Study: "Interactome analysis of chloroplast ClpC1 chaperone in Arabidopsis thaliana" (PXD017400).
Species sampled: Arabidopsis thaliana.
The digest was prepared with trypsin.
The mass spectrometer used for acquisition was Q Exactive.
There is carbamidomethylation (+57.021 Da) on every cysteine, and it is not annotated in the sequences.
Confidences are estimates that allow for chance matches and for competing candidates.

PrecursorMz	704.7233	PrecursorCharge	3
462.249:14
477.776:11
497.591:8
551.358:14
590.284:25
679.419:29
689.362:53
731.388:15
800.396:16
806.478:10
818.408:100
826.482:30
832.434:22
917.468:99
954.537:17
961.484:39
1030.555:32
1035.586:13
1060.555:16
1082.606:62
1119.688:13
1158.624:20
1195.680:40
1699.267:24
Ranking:
* VPLLQQFQQLVEVQESAR, very strong, 98%
Modified residues: none
Molecular formula: C94H154N26O29
Theoretical neutral mass: 2111.1375 Da
Precursor error: +5.0 ppm
Matched intensity: 74%
Bond coverage: 9 of 17
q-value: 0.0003
Residues the ladder does not order: V1-Q5, Q14-R18
Interpreted peaks:
b5: 551.358
y5: 590.284
b6: 679.419
y6: 689.362
y7-H2O: 800.396
y7: 818.408
b7: 826.482
y8: 917.468
b8: 954.537
y9: 1030.555
b9: 1082.606
y10: 1158.624
b10: 1195.680